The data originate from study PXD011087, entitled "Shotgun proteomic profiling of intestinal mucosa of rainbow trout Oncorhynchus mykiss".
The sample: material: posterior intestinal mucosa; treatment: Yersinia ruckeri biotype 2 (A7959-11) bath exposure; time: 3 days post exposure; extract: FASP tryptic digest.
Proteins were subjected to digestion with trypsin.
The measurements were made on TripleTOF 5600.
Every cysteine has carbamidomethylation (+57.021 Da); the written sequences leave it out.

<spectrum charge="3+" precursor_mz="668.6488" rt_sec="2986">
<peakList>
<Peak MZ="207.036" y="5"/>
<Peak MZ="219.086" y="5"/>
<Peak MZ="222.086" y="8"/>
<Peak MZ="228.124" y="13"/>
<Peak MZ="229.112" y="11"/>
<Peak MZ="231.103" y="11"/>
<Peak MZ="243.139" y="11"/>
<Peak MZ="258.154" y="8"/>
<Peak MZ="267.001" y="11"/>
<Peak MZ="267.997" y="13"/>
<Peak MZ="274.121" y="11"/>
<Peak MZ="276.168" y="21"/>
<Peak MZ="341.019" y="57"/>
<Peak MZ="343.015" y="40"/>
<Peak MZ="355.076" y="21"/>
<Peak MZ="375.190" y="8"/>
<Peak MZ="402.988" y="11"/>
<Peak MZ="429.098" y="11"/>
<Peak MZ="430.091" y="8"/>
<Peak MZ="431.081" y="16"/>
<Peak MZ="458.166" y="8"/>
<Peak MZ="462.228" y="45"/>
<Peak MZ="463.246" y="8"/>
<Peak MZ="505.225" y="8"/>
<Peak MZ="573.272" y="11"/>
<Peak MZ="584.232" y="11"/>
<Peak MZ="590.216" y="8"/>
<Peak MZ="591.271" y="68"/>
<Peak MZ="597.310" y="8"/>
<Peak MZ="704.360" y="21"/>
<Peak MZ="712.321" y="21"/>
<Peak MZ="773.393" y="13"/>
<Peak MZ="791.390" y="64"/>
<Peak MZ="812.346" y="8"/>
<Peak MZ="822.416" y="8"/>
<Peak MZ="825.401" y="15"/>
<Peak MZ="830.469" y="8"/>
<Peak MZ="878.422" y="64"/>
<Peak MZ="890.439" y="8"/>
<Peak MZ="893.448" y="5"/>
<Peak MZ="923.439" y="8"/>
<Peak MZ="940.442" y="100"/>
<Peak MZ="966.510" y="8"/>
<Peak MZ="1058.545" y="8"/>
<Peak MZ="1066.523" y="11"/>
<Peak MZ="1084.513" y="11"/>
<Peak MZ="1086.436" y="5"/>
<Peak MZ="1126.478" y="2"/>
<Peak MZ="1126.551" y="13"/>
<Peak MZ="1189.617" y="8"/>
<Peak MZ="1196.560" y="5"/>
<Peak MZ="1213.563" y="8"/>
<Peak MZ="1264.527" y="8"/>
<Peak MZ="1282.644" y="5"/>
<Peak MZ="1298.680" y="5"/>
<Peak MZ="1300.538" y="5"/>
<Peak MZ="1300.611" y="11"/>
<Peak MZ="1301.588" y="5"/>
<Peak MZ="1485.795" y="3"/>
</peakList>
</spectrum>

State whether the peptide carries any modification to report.
No, nothing to report.

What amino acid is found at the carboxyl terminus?
R (arginine).

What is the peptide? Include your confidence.
1. KPENQDIDWSSIEGETR [0.99]

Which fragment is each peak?
276.168: y2; 462.228: y4; 591.271: y5; 704.360: y6; 791.390: y7; 878.422: y8; 597.310: b5; 712.321: b6; 825.401: b7; 940.442: b8; 1213.563: b10; 258.154: y2-H2O; 573.272: y5-H2O; 773.393: y7-H2O; 274.121: internal-WS; 584.232: internal-PENQD